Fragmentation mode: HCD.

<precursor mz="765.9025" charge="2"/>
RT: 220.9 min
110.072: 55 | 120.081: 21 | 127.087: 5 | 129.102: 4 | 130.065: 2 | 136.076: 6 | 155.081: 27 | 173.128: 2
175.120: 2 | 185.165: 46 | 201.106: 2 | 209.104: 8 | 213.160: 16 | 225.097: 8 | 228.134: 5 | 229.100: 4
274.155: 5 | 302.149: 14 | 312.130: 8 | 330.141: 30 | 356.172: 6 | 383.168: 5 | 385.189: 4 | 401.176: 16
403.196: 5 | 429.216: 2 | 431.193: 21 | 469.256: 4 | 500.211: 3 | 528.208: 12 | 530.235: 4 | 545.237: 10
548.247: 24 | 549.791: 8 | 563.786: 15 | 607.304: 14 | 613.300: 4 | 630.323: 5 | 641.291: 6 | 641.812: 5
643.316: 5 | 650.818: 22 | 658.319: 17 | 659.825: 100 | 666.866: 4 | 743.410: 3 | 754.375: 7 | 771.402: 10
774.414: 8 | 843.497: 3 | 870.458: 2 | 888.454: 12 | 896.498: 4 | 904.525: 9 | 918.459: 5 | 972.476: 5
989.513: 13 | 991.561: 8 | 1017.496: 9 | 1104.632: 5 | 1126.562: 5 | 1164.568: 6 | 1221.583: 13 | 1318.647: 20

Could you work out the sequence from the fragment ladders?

Precursor: m/z 765.9025; charge: 2+; neutral mass: 1529.790 Da.

The y series goes from the C-terminus, and its starting value is water plus a proton (19.018):
y? 330.141: +311.123 = a gap (residues unknown)
y? 401.176: +71.035 = A
y? 548.247: +147.071 = F
y? 774.414: +226.167 = maybe L/I + L/I
y? 888.454: +114.040 = N
y? 1017.496: +129.042 = E
y? 1164.568: +147.072 = F
y? 1221.583: +57.015 = G
y? 1318.647: +97.064 = P
What is left from the last y ion to MH+: 212.15 = possibly L/I + V (order not shown)

Reading the b ions from the N-terminus, with a proton (1.007) as the start:
b2 213.160: +212.153 = possibly L/I + V (order not shown)
b? 870.458: +657.298 = a gap (residues unknown)

The complement of y 774.414 lies 113.07 from b 870.458: L/I
The complement of y 548.247 lies 113.10 from b 870.458: L/I

Sequence with mass gaps: [gap 212.153]PGFENLLFA[gap 311.123]. Leu and Ile weigh the same, so both are written L.

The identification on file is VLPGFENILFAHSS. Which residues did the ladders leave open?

212.153: VL, 212.152 by calculation
311.123: HSS, 311.123 by calculation
Its calculated mass is 1529.788 Da, and the precursor gives 1529.790.

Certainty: 99%
Peak identities:
  110.072 immonium H
  120.081 immonium F
  127.087 int. PG-28
  155.081 int. PG
  185.165 a2
  209.104 int. AH
  213.160 b2
  225.097 int. HS
  228.134 int. NI
  302.149 int. PGF
  312.130 y3-18
  330.141 y3
  356.172 int. FAH
  383.168 y4-18
  401.176 y4
  431.193 int. PGFE
  469.256 int. LFAH
  530.235 y5-18
  545.237 int. PGFEN
  548.247 y5
  643.316 y6-18
  650.818 y12-18^2
  658.319 int. PGFENI
  659.825 y12^2
  774.414 y7
  870.458 b8
  888.454 y8
  1017.496 y9
  1164.568 y10
  1221.583 y11
  1318.647 y12